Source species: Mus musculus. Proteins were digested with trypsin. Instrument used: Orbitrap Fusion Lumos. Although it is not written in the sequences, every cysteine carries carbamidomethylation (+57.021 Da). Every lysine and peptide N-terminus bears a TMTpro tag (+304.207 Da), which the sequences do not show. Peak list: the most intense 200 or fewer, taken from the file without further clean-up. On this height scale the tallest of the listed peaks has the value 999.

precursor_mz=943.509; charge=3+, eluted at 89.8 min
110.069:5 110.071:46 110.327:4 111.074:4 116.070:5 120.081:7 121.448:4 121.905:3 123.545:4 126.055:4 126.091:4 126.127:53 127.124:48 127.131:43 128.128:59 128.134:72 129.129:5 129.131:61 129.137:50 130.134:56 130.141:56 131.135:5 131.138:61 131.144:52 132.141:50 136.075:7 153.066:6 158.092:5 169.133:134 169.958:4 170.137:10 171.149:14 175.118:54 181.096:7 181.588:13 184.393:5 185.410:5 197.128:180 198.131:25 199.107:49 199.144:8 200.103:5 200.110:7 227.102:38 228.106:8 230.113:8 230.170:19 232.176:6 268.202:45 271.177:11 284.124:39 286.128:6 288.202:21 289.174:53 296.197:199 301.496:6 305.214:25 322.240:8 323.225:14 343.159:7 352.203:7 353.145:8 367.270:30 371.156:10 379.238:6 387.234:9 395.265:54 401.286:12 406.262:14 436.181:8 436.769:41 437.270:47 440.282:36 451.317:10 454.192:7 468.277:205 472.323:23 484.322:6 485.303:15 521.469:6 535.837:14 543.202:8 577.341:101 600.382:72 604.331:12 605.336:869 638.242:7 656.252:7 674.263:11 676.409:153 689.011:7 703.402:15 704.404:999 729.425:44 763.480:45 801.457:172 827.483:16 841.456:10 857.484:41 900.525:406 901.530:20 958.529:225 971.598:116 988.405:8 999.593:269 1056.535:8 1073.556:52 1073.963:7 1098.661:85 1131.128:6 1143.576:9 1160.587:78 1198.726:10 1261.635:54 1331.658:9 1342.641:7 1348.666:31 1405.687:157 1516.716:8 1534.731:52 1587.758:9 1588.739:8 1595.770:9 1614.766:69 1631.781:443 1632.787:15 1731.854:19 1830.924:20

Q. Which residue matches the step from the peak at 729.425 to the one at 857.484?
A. They sit 128.059 apart, and that matches glutamine (Q) (residue mass 128.059).

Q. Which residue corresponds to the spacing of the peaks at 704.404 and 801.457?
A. The observed gap, 97.053, agrees with the residue mass of proline (P), 97.053.

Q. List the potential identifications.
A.
1. YHVPVVVVPEGSTSDTQEQAILR - very strong

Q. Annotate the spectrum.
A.
175.12: y1
288.20: y2
401.29: y3
472.32: y4
600.38: y5
729.43: y6
857.48: y7
958.53: y8
1073.56: y9
1160.59: y10
1261.64: y11
1348.67: y12
1405.69: y13
1534.73: y14
1631.78: y15
468.28: b1
605.34: b2
704.40: b3
801.46: b4
900.53: b5
999.59: b6
1098.66: b7
158.09: y1-NH3
271.18: y2-NH3
1056.54: y9-NH3
1516.72: y14-H2O
1614.77: y15-NH3
440.28: a1
577.34: a2
676.41: a3
971.60: a6
169.13: internal VP-CO
171.15: internal VV-CO
197.13: internal VP
199.11: internal PE-CO
199.14: internal VV
200.10: internal QA
227.10: internal PE
230.11: internal TQ
284.12: internal PEG
296.20: internal VPV
371.16: internal PEGS
395.27: internal VPVV
110.07: imm H
136.08: imm Y
305.21: tag ion
126.13: reporter ion
127.12: reporter ion
127.13: reporter ion
128.13: reporter ion
128.13: reporter ion
129.13: reporter ion
129.13: reporter ion
129.14: reporter ion
130.13: reporter ion
130.14: reporter ion
131.14: reporter ion
131.14: reporter ion
131.14: reporter ion
132.14: reporter ion
111.07: imm H M+1
170.14: internal VP-CO M+1
198.13: internal VP M+1
200.11: internal PE-CO M+1
228.11: internal PE M+1
901.53: b5 M+1
1632.79: y15 M+1

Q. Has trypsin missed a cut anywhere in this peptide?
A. No.

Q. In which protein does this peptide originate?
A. Dolichyl-diphosphooligosaccharide--protein glycosyltransferase subunit 2 (Rpn2, Q9DBG6), residues 267 to 289.